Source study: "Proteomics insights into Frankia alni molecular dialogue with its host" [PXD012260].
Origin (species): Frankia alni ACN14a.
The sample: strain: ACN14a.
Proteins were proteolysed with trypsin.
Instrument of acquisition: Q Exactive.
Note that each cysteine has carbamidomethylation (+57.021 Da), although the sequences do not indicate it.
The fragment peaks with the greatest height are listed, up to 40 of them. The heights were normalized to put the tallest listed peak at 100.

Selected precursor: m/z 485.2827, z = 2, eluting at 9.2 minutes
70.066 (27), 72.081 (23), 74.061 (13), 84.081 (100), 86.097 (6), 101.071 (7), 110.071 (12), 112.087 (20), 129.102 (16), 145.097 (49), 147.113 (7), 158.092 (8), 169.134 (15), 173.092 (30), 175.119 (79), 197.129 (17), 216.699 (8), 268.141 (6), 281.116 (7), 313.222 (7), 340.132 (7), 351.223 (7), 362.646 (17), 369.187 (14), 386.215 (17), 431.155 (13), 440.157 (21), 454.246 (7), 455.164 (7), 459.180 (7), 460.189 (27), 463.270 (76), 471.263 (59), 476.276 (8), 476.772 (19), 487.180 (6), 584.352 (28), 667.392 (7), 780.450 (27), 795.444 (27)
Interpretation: TAGRIPAQR
Confidence: confident, 99%
Modifications: none; Formula: C40H72N16O12; Monoisotopic mass: 968.5516 Da; Precursor mass error: -0.7 ppm; Bond coverage: 5 of 8; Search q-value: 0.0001; Protein: Cyclic dehypoxanthine futalosine synthase (mqnC, Q0RRX5); Protein positions: 345-353; Measured neutral mass: 968.551 Da; Residues the ladder does not order: T1-A2, G3-R4, P6-A7
Ion assignments: 70.066 P immonium; 74.061 a1; 86.097 L/I immonium; 101.071 Q immonium; 112.087 R-NH3 immonium; 145.097 a2; 158.092 y1-NH3; 173.092 b2; 175.119 y1; 369.187 b4-NH3; 386.215 b4; 454.246 y4-NH3; 471.263 y4; 476.276 prec-H2O²⁺; 476.772 prec-NH3²⁺; 584.352 y5; 667.392 b7; 780.450 y7-NH3; 795.444 b8